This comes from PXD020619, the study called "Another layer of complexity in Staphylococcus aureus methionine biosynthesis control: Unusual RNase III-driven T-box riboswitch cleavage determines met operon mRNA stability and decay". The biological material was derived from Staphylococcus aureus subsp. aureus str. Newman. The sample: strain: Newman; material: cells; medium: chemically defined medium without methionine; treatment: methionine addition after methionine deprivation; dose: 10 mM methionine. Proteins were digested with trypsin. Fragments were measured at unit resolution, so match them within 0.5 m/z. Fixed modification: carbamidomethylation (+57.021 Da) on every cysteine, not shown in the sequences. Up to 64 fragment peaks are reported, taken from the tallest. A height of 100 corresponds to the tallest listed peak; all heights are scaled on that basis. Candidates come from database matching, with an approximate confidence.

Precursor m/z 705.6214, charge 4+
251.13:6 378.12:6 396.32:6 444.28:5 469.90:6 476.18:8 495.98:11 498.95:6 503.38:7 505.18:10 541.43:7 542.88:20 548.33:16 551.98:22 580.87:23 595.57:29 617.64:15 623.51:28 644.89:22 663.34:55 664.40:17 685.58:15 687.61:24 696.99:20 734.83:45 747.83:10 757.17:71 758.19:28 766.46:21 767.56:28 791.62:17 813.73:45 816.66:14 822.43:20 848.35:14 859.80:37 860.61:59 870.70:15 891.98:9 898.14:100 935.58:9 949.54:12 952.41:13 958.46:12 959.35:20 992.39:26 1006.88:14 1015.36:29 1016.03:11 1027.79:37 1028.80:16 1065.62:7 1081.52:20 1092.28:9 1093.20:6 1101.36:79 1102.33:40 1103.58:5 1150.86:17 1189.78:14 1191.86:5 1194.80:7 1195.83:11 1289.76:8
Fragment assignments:
396.32: y(6)++
476.18: y(12)+++
505.18: y(13)+++
541.43: b(9)++
548.33: y(4)
551.98: y(9)++
595.57: y(10)++
623.51: y(16)+++
644.89: y(11)++
663.34: y(5)
664.40: y(5) isotope
685.58: y(18)+++
734.83: y(19)+++
757.17: y(13)++
766.46: b(6) or b(13)++
767.56: y(20)+++
791.62: y(6)
813.73: y(14)++
859.80: b(15)++
898.14: y(23)+++
949.54: b(17)-H2O++
952.41: b(8)
958.46: b(17)++
992.39: y(17)++
1015.36: b(18)++
1027.79: y(18)++
1081.52: b(9)
1092.28: y(19)-H2O++
1101.36: y(19)++
1150.86: y(20)++
1189.78: y(10)
1194.80: b(10)
Best match: KIDYVFADELLSHVSPTIKDMIER
Match probability: 99%
Modifications: none; Elemental formula: C127H203N31O39S; Calculated monoisotopic mass: 2818.4575 Da; Precursor error: -0.4 ppm; Share of listed intensity explained: 65%; Taxon: Staphylococcus aureus